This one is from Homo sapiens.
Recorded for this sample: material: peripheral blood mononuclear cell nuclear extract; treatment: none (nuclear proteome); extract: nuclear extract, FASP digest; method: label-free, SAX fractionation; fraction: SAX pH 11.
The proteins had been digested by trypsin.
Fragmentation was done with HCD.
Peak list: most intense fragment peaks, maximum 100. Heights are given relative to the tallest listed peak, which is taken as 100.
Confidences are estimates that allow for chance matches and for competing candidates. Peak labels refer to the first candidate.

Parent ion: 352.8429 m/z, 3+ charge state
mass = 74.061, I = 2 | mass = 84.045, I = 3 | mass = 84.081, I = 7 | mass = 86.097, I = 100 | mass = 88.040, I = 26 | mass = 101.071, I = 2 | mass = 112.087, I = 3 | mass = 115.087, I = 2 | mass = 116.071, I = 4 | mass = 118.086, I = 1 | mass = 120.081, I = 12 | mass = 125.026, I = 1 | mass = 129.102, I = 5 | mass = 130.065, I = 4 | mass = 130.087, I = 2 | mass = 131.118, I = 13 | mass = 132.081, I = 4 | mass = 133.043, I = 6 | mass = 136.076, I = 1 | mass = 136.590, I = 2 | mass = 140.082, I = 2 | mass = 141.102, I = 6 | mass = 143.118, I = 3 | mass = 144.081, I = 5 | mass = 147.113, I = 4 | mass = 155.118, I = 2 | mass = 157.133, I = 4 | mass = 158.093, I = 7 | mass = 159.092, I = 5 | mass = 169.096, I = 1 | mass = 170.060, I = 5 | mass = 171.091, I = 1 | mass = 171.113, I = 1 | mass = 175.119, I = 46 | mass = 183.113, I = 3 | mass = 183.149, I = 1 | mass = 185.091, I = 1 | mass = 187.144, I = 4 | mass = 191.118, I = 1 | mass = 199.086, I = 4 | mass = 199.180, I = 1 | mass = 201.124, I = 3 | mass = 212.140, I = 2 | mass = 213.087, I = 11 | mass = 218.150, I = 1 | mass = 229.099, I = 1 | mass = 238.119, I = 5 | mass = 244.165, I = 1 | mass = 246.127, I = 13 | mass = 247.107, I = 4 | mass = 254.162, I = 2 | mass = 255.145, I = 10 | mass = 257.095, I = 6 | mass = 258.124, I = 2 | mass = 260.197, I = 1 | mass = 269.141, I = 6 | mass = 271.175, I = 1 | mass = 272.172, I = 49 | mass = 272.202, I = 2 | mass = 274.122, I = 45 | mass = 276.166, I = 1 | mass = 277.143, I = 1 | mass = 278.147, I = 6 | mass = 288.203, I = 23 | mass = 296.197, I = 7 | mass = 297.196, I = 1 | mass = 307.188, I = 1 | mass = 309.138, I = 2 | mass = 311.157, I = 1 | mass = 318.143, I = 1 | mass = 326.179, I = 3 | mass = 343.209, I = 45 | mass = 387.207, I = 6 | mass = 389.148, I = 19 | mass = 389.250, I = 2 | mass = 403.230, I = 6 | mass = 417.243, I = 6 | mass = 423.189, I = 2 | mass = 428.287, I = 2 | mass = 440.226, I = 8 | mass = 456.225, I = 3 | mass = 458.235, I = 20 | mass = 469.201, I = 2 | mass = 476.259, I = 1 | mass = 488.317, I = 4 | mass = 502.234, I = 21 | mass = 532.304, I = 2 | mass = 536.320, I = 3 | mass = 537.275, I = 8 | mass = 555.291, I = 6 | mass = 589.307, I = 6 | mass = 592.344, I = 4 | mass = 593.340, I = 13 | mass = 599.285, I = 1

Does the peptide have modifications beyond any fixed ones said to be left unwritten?
The answer is yes: carbamidomethylation on C2.

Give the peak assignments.
ion	m/z
Imm-L/I	86.097
Imm-D	88.040
Imm-R-NH3	112.087
Imm-C(cam)	133.043
y_2^2	136.590
int. AP-CO	141.102
y_1-NH3	158.093
int. AP	169.096
y_1	175.119
int. DP-CO	185.091
int. DP	213.087
a_2	246.127
y_2-H2O	254.162
y_2-NH3	255.145
y_5-H2O^2	269.141
y_2	272.172
b_2	274.122
y_5^2	278.147
y_3-NH3	326.179
y_3	343.209
b_3	387.207
int. C(+57.02)LD	389.148
y_4-H2O	440.226
y_4	458.235
b_4	502.234
y_5-H2O	537.275
y_5	555.291
b_5	599.285

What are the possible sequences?
  IC(+57.02)LDPDAPR: confident

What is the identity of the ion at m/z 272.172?
mz=272.172; ion=y_2; description=the last 2 residues (PR), charge 1+

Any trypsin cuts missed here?
Count: 0.

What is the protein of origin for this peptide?
Platelet basic protein (PPBP, P02775), residues 104 to 112.